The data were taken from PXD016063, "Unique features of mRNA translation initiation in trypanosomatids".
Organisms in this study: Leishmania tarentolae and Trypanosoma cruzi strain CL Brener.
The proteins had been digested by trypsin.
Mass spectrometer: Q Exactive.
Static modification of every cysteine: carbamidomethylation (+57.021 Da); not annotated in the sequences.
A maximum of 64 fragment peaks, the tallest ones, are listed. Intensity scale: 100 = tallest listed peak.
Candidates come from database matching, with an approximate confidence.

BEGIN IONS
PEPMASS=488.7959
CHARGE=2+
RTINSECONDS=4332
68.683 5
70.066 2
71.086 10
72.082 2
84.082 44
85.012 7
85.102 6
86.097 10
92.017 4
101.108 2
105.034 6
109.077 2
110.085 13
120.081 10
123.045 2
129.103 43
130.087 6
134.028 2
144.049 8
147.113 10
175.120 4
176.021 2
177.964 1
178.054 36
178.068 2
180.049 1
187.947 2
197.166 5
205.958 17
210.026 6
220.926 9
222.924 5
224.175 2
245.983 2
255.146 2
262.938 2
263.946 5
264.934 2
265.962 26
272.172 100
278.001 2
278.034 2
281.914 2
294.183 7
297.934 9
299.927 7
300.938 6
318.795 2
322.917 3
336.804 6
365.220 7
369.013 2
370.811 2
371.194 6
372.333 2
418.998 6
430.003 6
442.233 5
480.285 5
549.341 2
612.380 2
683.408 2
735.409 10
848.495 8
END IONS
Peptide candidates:
1. KLADAIAFK, firm
Monoisotopic mass: 975.5753 Da | Precursor error: +2.0 ppm | Explained intensity: 32% | Bonds covered: 6 of 8 | Residues the ladder does not order: A3-D4, A5-I6
Annotation: immonium K-NH3 at 84.082 | immonium L/I at 86.097 | a1 at 101.108 | immonium F at 120.081 | y1-H2O at 129.103 | y1-NH3 at 130.087 | y1 at 147.113 | b2-H2O at 224.175 | y2 at 294.183 | y3 at 365.220 | precursor-NH3^2 at 480.285 | y5 at 549.341 | b6 at 612.380 | b7 at 683.408 | y7 at 735.409 | y8 at 848.495